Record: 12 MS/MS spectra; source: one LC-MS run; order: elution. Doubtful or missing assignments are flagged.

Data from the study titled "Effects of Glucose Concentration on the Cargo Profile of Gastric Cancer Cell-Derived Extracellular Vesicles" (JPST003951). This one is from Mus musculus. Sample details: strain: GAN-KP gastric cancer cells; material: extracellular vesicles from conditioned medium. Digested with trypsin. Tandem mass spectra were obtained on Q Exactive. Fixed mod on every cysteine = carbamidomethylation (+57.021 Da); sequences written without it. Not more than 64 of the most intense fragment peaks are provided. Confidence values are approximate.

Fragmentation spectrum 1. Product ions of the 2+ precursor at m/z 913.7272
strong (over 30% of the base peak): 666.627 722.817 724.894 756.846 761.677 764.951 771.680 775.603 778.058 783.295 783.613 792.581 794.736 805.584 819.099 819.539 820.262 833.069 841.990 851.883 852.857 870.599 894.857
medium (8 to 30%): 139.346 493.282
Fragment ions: nothing assigned
Suggested sequence: unknown

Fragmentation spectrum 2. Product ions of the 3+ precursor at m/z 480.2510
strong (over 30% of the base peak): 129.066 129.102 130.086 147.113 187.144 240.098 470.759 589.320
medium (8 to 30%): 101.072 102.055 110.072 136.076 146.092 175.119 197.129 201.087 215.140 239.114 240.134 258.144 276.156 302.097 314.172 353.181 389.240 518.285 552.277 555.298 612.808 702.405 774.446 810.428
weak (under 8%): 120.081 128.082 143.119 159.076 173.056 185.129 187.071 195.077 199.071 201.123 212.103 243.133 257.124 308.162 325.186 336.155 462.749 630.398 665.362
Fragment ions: nothing assigned
Suggested sequence: no peptide assigned

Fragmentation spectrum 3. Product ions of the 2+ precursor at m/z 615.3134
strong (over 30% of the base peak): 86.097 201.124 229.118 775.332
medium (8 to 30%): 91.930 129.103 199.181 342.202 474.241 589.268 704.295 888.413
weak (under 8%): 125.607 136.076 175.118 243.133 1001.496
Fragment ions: y1 at 175.118 | y8 at 888.413 | y9 at 1001.496 | b2 at 229.118 | b3 at 342.202 | a2 at 201.124 | immonium L/I at 86.097
Suggested sequence: LDIPTGMTPER, probability 60%

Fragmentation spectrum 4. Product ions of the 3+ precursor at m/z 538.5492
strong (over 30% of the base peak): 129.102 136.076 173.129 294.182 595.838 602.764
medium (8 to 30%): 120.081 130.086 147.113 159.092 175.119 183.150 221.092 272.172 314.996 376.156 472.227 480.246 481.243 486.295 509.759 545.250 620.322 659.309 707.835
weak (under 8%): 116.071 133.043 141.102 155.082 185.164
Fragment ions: nothing assigned
Suggested sequence: none found

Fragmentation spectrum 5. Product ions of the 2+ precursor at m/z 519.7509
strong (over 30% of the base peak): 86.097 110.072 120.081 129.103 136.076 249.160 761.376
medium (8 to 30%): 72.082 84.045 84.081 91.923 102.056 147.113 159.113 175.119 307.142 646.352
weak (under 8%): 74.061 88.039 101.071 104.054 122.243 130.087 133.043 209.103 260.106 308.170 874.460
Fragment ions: nothing assigned
Suggested sequence: no confident match

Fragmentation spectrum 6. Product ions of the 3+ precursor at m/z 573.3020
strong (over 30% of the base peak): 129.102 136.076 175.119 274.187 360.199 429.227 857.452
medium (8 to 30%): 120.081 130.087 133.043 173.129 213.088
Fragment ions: y1 at 175.119 | y2 at 274.187 | y7 at 857.452 | y7++ at 429.227
Suggested sequence: KMSTSNVLNPKEDVR, probability 60%

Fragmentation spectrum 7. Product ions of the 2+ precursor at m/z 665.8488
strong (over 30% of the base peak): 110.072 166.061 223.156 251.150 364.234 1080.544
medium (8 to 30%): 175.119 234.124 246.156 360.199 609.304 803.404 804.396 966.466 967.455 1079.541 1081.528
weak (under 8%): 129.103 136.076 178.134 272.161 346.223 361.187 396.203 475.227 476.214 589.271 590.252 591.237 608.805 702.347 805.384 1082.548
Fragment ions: nothing assigned
Suggested sequence: not identified

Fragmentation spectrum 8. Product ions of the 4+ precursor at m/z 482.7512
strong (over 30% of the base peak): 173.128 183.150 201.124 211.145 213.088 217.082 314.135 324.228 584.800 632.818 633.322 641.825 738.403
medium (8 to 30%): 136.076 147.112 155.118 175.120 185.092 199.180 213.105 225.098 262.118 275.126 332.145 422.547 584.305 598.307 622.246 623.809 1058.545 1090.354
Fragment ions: nothing assigned
Suggested sequence: unidentified

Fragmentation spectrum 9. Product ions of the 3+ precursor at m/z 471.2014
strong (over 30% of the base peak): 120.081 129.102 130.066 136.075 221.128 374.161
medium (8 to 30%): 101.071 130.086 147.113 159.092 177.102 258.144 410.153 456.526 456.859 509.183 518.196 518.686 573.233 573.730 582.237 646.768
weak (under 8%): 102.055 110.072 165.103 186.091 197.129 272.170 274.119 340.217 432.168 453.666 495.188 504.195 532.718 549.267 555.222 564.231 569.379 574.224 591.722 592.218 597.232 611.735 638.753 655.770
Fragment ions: nothing assigned
Suggested sequence: none found

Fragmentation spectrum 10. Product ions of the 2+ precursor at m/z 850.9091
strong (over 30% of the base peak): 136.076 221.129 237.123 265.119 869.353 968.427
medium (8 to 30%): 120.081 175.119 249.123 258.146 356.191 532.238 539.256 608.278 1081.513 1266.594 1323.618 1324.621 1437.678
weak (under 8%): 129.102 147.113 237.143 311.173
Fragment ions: nothing assigned
Suggested sequence: unknown

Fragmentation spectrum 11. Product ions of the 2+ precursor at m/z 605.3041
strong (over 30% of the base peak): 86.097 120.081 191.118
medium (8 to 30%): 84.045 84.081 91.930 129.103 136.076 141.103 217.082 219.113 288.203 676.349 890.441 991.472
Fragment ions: y2 at 288.203 | immonium K-NH3 at 84.081 | immonium L/I at 86.097
Suggested sequence: KDTSTDHHLR, probability 60%

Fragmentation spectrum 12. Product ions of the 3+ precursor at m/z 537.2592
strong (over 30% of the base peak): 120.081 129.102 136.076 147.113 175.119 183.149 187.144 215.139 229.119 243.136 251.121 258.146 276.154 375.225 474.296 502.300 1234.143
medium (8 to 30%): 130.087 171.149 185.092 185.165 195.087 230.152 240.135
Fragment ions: nothing assigned
Suggested sequence: unassigned